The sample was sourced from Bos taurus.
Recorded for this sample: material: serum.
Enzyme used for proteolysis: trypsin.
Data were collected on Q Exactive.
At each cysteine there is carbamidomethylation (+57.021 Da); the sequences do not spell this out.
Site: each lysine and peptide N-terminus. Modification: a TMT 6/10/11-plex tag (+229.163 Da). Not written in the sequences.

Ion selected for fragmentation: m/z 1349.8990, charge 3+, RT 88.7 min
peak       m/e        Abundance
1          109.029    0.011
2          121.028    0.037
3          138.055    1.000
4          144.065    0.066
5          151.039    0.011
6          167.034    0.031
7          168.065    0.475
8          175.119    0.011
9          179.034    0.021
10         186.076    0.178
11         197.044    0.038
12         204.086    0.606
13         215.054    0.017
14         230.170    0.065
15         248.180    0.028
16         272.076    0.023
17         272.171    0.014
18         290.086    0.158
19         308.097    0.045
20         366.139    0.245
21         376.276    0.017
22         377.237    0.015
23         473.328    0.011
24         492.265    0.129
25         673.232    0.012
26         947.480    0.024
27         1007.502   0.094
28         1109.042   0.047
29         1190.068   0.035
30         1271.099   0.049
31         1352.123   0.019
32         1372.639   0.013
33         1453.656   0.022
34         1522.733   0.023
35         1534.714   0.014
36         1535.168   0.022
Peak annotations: 175.119 y1, 272.171 y2, 377.237 b1, 492.265 b2, 1522.733 b12-NH3, 138.055 oxonium HexNAc fragment, 144.065 oxonium HexNAc fragment, 168.065 oxonium HexNAc-2H2O, 186.076 oxonium HexNAc-H2O, 204.086 oxonium HexNAc, 290.086 oxonium NeuGc-H2O, 308.097 oxonium NeuGc, 366.139 oxonium HexHexNAc, 1007.502 Y1^2+, 1109.042 Y2^2+, 1190.068 Y3^2+, 1271.099 Y4^2+, 1352.123 Y5^2+, 230.170 cleaved tag
Peptide candidates:
1. FDPVTGEVN[+2236.7623]STYPR [fairly high]
Theoretical neutral mass: 4046.6723 Da
Precursor mass error: +0.7 ppm
Source protein: Hemopexin (HPX, Q3SZV7)
Residues: 210-223
Observed mass: 4046.675 Da